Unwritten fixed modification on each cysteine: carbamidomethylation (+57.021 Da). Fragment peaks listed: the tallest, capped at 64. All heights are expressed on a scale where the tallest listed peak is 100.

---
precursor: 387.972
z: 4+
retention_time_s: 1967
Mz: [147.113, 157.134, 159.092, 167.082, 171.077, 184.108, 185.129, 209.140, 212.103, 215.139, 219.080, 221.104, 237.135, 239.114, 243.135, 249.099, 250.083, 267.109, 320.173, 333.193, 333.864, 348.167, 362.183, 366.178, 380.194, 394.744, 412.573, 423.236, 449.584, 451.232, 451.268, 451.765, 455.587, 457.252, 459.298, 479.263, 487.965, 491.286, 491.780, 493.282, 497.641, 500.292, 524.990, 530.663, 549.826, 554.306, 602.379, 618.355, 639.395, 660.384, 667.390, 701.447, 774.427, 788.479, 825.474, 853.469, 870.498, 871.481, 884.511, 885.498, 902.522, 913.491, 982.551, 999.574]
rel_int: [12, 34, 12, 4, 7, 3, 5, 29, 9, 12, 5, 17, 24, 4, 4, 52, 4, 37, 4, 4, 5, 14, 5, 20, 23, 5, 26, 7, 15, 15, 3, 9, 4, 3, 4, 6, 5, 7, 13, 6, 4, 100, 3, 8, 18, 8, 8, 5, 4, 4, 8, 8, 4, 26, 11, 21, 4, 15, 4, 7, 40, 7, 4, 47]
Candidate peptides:
* ALEHVPNSVRLWK (confident, 99%)
Elemental formula: C71H113N21O18 | Intensity explained: 82% | Bond coverage: 11 of 12 | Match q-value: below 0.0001 | Order not shown by the fragments: R10-L11
Peak assignments: 147.113 (y1) | 333.193 (y2) | 602.379 (y4) | 701.447 (y5) | 788.479 (y6) | 394.744 (y6++) | 902.522 (y7) | 451.765 (y7++) | 999.574 (y8) | 500.292 (y8++) | 333.864 (y8+++) | 549.826 (y9++) | 618.355 (y10++) | 412.573 (y10+++) | 455.587 (y11+++) | 493.282 (y12+++) | 185.129 (b2) | 451.232 (b4) | 884.511 (y7-H2O) | 885.498 (y7-NH3) | 982.551 (y8-NH3) | 491.286 (y8-H2O++) | 491.780 (y8-NH3++) | 157.134 (a2) | 423.236 (a4) | 184.108 (int(PN-CO)) | 209.140 (int(HV-CO)) | 212.103 (int(PN)) | 215.139 (int(LE-CO)) | 237.135 (int(HV)) | 239.114 (int(EH-CO)) | 243.135 (int(LE)) | 249.099 (int(EH-H2O)) | 267.109 (int(EH)) | 348.167 (int(EHV-H2O)) | 362.183 (int(LEH-H2O)) | 366.178 (int(EHV)) | 380.194 (int(LEH)) | 457.252 (int(NSVR)) | 479.263 (int(LEHV)) | 554.306 (int(PNSVR)) | 667.390 (int(PNSVRL)) | 159.092 (imm. W)

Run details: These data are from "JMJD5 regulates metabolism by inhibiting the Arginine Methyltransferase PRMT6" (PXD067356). The study covers Homo sapiens and Mus musculus. Protease for the digest: trypsin. Which instrument and fragmentation? Orbitrap Fusion Lumos and HCD.